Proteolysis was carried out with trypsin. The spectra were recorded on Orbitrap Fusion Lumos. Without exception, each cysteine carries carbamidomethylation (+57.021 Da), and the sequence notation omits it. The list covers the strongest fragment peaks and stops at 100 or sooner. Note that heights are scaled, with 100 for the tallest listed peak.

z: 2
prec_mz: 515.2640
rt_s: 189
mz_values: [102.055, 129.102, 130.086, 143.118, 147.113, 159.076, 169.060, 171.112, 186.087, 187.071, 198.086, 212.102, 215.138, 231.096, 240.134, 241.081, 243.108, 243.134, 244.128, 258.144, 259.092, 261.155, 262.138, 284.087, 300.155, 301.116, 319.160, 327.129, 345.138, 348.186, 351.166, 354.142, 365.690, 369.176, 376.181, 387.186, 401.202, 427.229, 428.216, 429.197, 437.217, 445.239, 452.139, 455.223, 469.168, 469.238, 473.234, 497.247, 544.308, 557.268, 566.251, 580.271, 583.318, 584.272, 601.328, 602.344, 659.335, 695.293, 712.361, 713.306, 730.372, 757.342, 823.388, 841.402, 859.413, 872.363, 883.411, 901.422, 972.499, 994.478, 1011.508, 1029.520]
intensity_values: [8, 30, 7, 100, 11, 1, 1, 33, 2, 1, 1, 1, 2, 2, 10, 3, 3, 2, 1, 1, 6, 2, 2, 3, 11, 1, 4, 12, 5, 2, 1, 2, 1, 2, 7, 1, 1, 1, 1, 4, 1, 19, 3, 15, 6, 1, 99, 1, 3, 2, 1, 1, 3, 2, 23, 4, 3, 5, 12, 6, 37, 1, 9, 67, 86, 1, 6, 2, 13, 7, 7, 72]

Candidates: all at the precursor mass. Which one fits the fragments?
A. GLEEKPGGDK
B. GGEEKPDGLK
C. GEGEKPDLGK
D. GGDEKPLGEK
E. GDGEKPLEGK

Which one? A, GLEEKPGGDK. Matches (b and y ions) = 14 for A, 4 for B, 5 for C, 4 for D and 4 for E.

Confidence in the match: 0.99
Marked peaks:
147.113	y1 +K
262.138	y2 +D
319.160	y3 +G
376.181	y4 +G
473.234	y5 +P
601.328	y6 +K
730.372	y7 +E
365.690	y7²⁺
859.413	y8 +E
972.499	y9 +L
171.112	b2 +GL
300.155	b3 +E
429.197	b4 +E
883.411	b9
129.102	y1-H2O
130.086	y1-NH3
244.128	y2-H2O
455.223	y5-H2O
583.318	y6-H2O
712.361	y7-H2O
841.402	y8-H2O
143.118	a2
401.202	a4
1029.520	precursor
212.102	internal PGG
215.138	internal LE-CO
231.096	internal EE-CO
240.134	internal EK-H2O
241.081	internal EE-H2O
243.134	internal LE
258.144	internal EK
259.092	internal EE
327.129	internal PGGD
369.176	internal EEK-H2O
387.186	internal EEK
102.055	immonium E